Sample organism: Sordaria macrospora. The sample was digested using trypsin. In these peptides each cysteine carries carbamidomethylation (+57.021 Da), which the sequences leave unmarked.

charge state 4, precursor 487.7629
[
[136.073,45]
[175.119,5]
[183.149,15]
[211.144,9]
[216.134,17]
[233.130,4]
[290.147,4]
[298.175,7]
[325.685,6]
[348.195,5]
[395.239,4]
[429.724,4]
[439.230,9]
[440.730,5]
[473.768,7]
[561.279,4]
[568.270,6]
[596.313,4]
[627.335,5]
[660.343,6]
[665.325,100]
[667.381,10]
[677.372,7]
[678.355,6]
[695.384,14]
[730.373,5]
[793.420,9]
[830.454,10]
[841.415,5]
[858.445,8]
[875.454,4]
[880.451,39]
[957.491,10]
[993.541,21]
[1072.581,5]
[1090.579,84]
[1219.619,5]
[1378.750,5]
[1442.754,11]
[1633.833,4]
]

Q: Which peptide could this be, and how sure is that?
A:
* KSVHGSVYPLSKPEYTR, probability 0.99

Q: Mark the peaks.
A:
175.119 → y1 +R
439.230 → y3 +YT
568.270 → y4 +E
665.325 → y5 +P
793.420 → y6 +K
880.451 → y7 +S
440.730 → y7^2+
993.541 → y8 +L
1090.579 → y9 +P
627.335 → y10^2+ +Y
1633.833 → y14
216.134 → b2 +KS
596.313 → b6
695.384 → b7 +V
348.195 → b7^2+
858.445 → b8 +Y
429.724 → b8^2+
1072.581 → y9-18
298.175 → b3-17
290.147 → b6-17^2+
677.372 → b7-18
678.355 → b7-17
841.415 → b8-17
830.454 → a8
183.149 → int. PL-28
211.144 → int. PL